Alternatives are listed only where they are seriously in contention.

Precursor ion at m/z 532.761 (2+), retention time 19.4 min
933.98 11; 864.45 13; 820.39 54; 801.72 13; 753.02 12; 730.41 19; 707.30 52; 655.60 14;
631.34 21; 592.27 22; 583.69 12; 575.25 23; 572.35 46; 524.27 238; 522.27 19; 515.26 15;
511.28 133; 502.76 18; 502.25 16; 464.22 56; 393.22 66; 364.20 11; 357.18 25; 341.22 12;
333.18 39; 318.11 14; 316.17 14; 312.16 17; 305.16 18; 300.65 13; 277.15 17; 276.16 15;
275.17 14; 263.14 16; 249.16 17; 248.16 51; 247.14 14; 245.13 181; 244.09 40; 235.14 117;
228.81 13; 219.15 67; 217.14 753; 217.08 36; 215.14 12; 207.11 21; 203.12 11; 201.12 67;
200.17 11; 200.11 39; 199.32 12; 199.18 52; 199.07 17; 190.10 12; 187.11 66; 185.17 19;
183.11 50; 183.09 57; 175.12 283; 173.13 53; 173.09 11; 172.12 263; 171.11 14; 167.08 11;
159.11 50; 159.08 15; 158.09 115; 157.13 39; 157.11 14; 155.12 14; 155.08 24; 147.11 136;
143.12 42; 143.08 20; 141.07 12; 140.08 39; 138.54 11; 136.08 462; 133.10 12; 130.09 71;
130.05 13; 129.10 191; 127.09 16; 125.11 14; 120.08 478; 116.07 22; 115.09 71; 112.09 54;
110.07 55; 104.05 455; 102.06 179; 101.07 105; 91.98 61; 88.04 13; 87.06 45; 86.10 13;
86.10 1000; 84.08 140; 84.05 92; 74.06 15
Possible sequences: {"MLIDQMGEK": 0.99}
Modifications: none
Cleavages seen: 7 of 8
Order taken from the database: M1-L2
Identified fragments: 147.11 -> y1; 276.16 -> y2; 333.18 -> y3; 464.22 -> y4; 592.27 -> y5; 707.30 -> y6; 820.39 -> y7; 245.13 -> b2; 129.10 -> y1-18; 130.09 -> y1-17; 575.25 -> y5-17; 217.14 -> a2; 318.11 -> internal MGE; 357.18 -> internal IDQ; 84.05 -> E-18 immonium; 84.08 -> K-17 immonium; 86.10 -> L/I immonium; 88.04 -> D immonium; 101.07 -> Q immonium; 102.06 -> E immonium; 104.05 -> M immonium

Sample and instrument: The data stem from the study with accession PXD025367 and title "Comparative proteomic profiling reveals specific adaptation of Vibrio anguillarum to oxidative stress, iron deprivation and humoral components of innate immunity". The sample was prepared from Vibrio anguillarum. Cultures in LB with 2% salt (LBs20) at 25°C harvested at several OD600 values or grown in M9va with salmon serum; pellet and secretome separated, bead homogenization, TCA precipitation, trypsin digestion, nanoLC-MS/MS on Ultimate 3000 with Q Exactive. The proteins underwent trypsin digestion. The instrument was Q Exactive, and the fragmentation method was HCD.